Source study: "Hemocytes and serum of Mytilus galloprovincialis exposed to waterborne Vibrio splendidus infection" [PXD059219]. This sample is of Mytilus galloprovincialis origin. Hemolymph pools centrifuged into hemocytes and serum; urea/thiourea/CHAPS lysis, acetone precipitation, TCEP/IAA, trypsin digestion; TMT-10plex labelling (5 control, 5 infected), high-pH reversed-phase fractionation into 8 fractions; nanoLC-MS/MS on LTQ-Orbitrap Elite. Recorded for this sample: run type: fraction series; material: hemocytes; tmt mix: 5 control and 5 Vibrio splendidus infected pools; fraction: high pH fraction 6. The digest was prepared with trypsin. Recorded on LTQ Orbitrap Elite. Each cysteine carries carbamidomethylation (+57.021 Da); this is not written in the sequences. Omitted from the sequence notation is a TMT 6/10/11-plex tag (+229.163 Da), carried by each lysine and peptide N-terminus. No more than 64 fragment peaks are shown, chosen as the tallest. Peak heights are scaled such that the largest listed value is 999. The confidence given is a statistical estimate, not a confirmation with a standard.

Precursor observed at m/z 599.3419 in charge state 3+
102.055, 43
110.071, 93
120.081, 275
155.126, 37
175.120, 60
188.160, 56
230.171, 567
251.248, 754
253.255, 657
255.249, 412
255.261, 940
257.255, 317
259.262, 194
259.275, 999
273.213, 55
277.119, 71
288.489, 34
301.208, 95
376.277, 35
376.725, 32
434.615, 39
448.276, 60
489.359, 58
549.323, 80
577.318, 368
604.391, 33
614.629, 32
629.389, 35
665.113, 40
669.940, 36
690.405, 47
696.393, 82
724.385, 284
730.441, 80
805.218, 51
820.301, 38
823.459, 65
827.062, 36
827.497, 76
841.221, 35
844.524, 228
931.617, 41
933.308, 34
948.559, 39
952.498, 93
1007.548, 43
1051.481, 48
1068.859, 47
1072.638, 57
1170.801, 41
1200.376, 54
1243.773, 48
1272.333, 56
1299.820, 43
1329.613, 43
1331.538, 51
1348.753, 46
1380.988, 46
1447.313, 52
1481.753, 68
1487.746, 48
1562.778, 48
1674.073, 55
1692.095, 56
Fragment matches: 175.120 y_1 +R, 844.524 y_5, 1072.638 y_7 +VE, 1348.753 y_9 +EF, 301.208 b_1 +A, 448.276 b_2 +F, 577.318 b_3 +E, 724.385 b_4 +F, 823.459 b_5 +V, 952.498 b_6 +E, 629.389 y_3-NH3, 730.441 y_4-NH3, 827.497 y_5-NH3, 273.213 a_1, 549.323 a_3, 696.393 a_4, 102.055 imm E, 120.081 imm F, 230.171 tag ion
Sequences that fit:
* AFEFVEPTNKR	0.99
Mods: only the fixed ones | Theoretical neutral mass: 1795.0034 Da | Error: +0.3 ppm | Matched intensity: 31% | Cleavages seen: 7 of 10 | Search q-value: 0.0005 | Measured neutral mass: 1795.004 Da | Order not fixed by the main ion series: P7-K10